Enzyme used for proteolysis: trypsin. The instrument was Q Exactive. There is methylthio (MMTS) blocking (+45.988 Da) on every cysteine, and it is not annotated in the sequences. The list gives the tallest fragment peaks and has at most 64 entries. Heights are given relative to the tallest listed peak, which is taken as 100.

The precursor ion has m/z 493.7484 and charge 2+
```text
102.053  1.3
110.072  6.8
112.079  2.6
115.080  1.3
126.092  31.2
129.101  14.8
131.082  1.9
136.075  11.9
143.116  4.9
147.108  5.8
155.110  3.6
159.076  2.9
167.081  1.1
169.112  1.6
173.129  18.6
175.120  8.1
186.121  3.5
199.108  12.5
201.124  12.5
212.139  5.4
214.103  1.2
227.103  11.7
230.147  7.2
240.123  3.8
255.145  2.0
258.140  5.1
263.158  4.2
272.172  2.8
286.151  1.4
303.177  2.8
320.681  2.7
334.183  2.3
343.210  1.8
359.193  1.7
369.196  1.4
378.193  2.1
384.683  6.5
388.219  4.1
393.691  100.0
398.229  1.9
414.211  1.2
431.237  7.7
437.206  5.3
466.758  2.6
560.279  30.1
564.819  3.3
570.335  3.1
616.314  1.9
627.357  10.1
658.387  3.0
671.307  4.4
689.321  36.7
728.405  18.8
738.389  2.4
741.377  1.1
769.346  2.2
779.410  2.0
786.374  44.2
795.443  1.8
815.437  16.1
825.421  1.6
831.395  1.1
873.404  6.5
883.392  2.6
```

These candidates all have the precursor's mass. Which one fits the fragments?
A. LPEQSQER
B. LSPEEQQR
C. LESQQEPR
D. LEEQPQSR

B, i.e. LSPEEQQR.

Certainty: near certain, 99%
Annotated peaks:
- y1, 175.12
- y2, 303.18
- y3, 431.24
- y4, 560.28
- y5, 689.32
- y6, 786.37
- y6(2+), 393.69
- y7, 873.40
- y7(2+), 437.21
- b2, 201.12
- y2-NH3, 286.15
- y3-NH3, 414.21
- y5-H2O, 671.31
- y6-NH3, 769.35
- y6-H2O(2+), 384.68
- a2, 173.13
- internal-PE-CO, 199.11
- internal-PE, 227.10